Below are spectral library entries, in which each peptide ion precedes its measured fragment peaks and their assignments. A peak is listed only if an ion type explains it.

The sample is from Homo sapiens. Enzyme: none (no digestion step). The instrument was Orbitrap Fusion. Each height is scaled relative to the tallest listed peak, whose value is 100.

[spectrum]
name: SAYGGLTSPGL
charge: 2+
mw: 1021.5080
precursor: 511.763
        peak    ProductMz     Relative   assignment
           1      127.087            5 PG-CO internal
           2      131.082           20           a2
           3      132.102           10           y1
           4      136.076           43   immonium Y
           5      155.082           25  PG internal
           6      157.098            5 SP-CO internal
           7      159.077           10           b2
           8      185.093            6  SP internal
           9      189.124           10           y2
          10      221.093            4  YG internal
          11      242.115            6 SPG internal
          12      278.114           11 YGG internal
          13      286.177          100           y3
          14      304.130            6       b3-H2O
          15      329.182            4 GGLT internal
          16      361.151            6       b4-H2O
          17      373.209           16           y4
          18      418.173           10       b5-H2O
          19      436.184            4           b5
          20      521.274            5           a6
          21      531.257            4       b6-H2O
          22      549.269            3           b6
          23      632.306            5       b7-H2O
          24      719.339            3       b8-H2O
Match confidence: 99%

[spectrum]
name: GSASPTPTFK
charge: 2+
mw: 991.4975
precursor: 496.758
        peak    ProductMz     Relative   assignment
           1      120.081           12   immonium F
           2      129.102           16       y1-H2O
           3      130.086            7       y1-NH3
           4      145.061           14           b2
           5      147.113           14           y1
           6      159.077           15  SA internal
           7      171.113           11 PT-CO internal
           8      181.097           12 PT-H2O internal
           9      185.092            6  SP internal
          10      198.087           31       b3-H2O
          11      199.108           16  PT internal
          12      285.119            5       b4-H2O
          13      294.182           20           y2
          14      303.130            7           b4
          15      328.165            9 PTF-H2O internal
          16      345.695           18       y6(2+)
          17      346.176            9 PTF internal
          18      380.207           12   y7-H2O(2+)
          19      395.229            8           y3
          20      474.273           19       y4-H2O
          21      492.282          100           y4
          22      575.320            6       y5-H2O
          23      593.330           23           y5
          24      672.372           16       y6-H2O
          25      690.382           66           y6
          26      777.413           30           y7
          27      848.454           14           y8
Match confidence: 99%

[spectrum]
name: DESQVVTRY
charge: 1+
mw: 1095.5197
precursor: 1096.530
        peak    ProductMz     Relative   assignment
           1      216.098           12  SQ internal
           2      217.082            7           a2
           3      245.078           25           b2
           4      315.167            8 SQV internal
           5      332.110            4           b3
           6      439.234            7           y3
           7      442.157           32       b4-H2O
           8      460.169           42           b4
           9      531.241            4           a5
          10      542.208            7       b5-NH3
          11      559.236           38           b5
          12      852.460           55           y7
          13      915.452           19           b8
          14      963.499            7       y8-H2O
          15      981.503          100           y8
          16     1078.520           23 precursor-H2O
          17     1079.504           24 precursor-NH3
Match confidence: 99%

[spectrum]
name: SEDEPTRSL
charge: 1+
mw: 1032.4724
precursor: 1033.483
        peak    ProductMz     Relative   assignment
           1      199.107            4  PT internal
           2      217.082            3           b2
           3      332.108            4           b3
           4      461.154            4           b4
           5      556.309           20       y5-NH3
           6      573.336           64           y5
           7      684.370           14       y6-H2O
           8      702.379          100           y6
           9      815.354           14           b7
          10      817.406           22           y7
          11     1015.465            7 precursor-H2O
Match confidence: 99%

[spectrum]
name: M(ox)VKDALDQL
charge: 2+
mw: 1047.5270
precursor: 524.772
        peak    ProductMz     Relative   assignment
           1      132.102           34           y1
           2      219.117           57           a2
           3      242.150           46       y2-H2O
           4      243.134           69       y2-NH3
           5      244.093           24  DQ internal
           6      247.111           22           b2
           7      315.168           15 KDA internal
           8      358.161           24       y3-NH3
           9      395.194           19       b7(2+)
          10      426.235           11     b4-CH4SO
          11      428.251           23 KDAL internal
          12      490.233           26           b4
          13      497.272           21     b5-CH4SO
          14      533.277           11           a5
          15      561.270          100           b5
          16      610.356           26     b6-CH4SO
          17      646.360           24           a6
          18      674.354           68           b6
          19      725.384           24     b7-CH4SO
          20      789.382           87           b7
          21      917.444           11           b8
Match confidence: 85%
Other candidates: KATEMIDQL (10%)